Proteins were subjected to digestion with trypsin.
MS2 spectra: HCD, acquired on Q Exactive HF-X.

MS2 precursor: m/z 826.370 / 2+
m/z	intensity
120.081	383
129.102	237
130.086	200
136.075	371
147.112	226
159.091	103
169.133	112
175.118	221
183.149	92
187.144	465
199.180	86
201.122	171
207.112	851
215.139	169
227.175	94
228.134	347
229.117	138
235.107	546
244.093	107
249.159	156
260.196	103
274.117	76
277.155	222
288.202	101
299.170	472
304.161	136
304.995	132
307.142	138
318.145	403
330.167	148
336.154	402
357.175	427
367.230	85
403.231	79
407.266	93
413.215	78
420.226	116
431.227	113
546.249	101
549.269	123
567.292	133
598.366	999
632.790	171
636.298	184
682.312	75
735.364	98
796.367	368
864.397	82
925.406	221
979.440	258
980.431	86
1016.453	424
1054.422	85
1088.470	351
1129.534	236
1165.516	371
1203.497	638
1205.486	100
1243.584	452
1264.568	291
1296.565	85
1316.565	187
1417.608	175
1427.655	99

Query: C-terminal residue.
K = lysine.

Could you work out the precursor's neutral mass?
1650.725 Da, found by subtracting 1.00728 from the m/z and multiplying the difference by 2.

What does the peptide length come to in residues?
It has 13 residues.

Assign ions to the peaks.
y1: 147.112
y2: 260.196
y3: 407.266
y4: 567.292
y6: 796.367
y7: 925.406
y8: 1088.470
y9: 1203.497
y10: 1316.565
b2: 235.107
b3: 336.154
y1-H2O: 129.102
y1-NH3: 130.086
b3-H2O: 318.145
b4-H2O: 431.227
b5-H2O: 546.249
a2: 207.112
TI-CO internal: 187.144
ID-CO internal: 201.122
TI internal: 215.139
ID internal: 229.117
EN internal: 244.093
TID internal: 330.167
F immonium: 120.081
Y immonium: 136.075

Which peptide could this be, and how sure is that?
SFTIDYENDC[Carbamidomethyl]FLK [99%]

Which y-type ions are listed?
y1, y2, y3, y4, y6, y7, y8, y9 and y10.

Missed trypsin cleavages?
Zero missed sites.

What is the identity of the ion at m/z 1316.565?
That peak, m/z 1316.565, is y10: the last 10 residues (IDYENDCFLK), charge 1+.